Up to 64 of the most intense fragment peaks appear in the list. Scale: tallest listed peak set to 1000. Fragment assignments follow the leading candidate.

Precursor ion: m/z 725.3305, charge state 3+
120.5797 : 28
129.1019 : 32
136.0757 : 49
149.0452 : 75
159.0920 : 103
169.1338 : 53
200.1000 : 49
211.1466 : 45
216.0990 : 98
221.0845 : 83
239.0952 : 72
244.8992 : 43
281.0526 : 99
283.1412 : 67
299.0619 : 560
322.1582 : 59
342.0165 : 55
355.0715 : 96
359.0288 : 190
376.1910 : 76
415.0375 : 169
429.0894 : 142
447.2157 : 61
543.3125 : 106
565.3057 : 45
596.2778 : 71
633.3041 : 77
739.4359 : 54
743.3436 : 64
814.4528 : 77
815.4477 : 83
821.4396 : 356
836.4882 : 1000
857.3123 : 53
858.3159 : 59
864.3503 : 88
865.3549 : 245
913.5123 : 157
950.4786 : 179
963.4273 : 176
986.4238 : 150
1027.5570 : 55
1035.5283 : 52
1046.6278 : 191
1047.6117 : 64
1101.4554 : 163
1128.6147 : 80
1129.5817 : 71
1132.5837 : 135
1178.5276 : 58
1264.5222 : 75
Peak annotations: y7+ (821.4396) | y9+ +DV (1035.5283) | y10+ +P (1132.5837) | b3+ +ANP (283.1412) | y1-H2O+ (129.1019) | y18-NH3++ (986.4238)
Top hit: ANPVEADDDDPDVAEVFEVK
Probability correct: 0.60
Could also be: other - 0.40
Precursor neutral mass: 2172.970 Da

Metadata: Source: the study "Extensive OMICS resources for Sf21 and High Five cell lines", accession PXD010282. Organisms in this study: Spodoptera frugiperda and Trichoplusia ni. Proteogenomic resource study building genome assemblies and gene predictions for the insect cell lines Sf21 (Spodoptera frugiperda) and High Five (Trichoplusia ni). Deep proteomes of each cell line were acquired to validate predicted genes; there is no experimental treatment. The sample: strain: High Five; material: cells; extract: tryptic peptides, high pH reversed-phase prefractionated; method: MaxQuant Andromeda peak list, HCD FTMS. Proteins were cut into peptides with trypsin. Fragment peaks have been charge-reduced to 1+ wherever their charge could be determined.